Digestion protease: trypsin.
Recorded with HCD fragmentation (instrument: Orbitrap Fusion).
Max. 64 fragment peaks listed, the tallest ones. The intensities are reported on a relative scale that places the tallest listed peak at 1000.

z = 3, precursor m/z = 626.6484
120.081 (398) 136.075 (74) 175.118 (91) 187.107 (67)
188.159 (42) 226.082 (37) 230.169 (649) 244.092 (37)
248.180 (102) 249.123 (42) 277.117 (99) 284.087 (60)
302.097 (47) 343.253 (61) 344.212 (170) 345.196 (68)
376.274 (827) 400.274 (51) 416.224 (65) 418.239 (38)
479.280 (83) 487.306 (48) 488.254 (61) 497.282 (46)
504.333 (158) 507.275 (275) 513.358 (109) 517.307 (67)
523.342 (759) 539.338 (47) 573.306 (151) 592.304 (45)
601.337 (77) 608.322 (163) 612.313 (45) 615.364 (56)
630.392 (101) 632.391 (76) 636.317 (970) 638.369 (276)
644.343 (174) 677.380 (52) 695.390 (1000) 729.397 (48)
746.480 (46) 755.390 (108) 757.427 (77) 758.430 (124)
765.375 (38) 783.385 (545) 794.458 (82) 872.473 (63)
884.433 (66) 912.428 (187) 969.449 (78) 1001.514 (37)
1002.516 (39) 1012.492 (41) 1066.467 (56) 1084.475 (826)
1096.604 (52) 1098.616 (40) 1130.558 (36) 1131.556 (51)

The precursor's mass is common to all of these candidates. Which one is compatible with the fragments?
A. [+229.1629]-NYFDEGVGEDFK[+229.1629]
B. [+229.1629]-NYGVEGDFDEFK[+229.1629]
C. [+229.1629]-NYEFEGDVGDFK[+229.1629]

Candidate C.

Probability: 99%
Peak labels:
- 376.274: y1
- 523.342: y2
- 638.369: y3
- 695.390: y4
- 794.458: y5
- 344.212: b1
- 507.275: b2
- 636.317: b3
- 783.385: b4
- 912.428: b5
- 969.449: b6
- 1084.475: b7
- 677.380: y4-H2O
- 765.375: b4-H2O
- 1066.467: b7-H2O
- 479.280: a2
- 608.322: a3
- 755.390: a4
- 884.433: a5
- 249.123: int. EF-CO
- 277.117: int. EF
- 284.087: int. EGD-H2O
- 302.097: int. EGD
- 120.081: F immonium
- 136.075: Y immonium
- 230.169: cleaved tag
Likely interfering peptide: [+229.1629]-DIDALNEELQQK[+229.1629] [z=3] - y2 504.333, b3 573.306, y3 632.391, b4 644.343, b5 757.427